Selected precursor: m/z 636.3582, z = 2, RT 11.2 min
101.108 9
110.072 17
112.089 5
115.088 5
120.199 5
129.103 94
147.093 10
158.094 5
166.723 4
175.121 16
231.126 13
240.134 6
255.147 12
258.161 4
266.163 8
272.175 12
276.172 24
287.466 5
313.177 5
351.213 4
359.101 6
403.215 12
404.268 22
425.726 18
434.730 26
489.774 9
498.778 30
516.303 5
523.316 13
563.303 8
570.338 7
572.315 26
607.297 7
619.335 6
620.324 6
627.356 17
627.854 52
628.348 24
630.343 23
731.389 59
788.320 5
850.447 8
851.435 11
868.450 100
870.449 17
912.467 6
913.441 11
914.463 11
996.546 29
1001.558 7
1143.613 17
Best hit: KFKHTNIMPR (confidence 0.99)
Modifications: none | Elemental formula: C57H94N18O13S | Theoretical neutral mass: 1270.6968 Da | Precursor error: +3.9 ppm | Share of listed intensity explained: 70% | Bond coverage: 9 of 9 | Neutral mass: 1270.702 Da | Order not fixed by the main ion series: none
Identified fragments:
a(1) 101.11
imm H 110.07
imm R-NH3 112.09
y(1)-NH3 158.09
y(1) 175.12
y(2)-NH3 255.15
b(2)-H2O 258.16
internal KH 266.16
y(2) 272.18
b(2) 276.17
b(5)-NH3^2 313.18
y(3) 403.22
b(3) 404.27
y(7)-H2O^2 425.73
y(7)^2 434.73
y(8)-H2O^2 489.77
y(8)^2 498.78
y(4) 516.30
b(4)-H2O 523.32
y(9)-H2O^2 563.30
y(9)^2 572.32
parent-H2O^2 627.36
parent-NH3^2 627.85
y(5) 630.34
y(6) 731.39
y(7)-H2O 850.45
y(7)-NH3 851.44
y(7) 868.45
y(8) 996.55
y(9) 1143.61

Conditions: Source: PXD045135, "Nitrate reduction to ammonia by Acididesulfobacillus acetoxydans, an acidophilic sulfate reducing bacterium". The sample was obtained from Acididesulfobacillus acetoxydans. Recorded for this sample: strain: DSM 29876; material: cells; medium: anoxic basal medium with glycerol and yeast extract; time: mid-exponential phase; treatment: sulfate as electron acceptor (20 mM sulfate). Protease: trypsin. Setup: Orbitrap Exploris 480, HCD.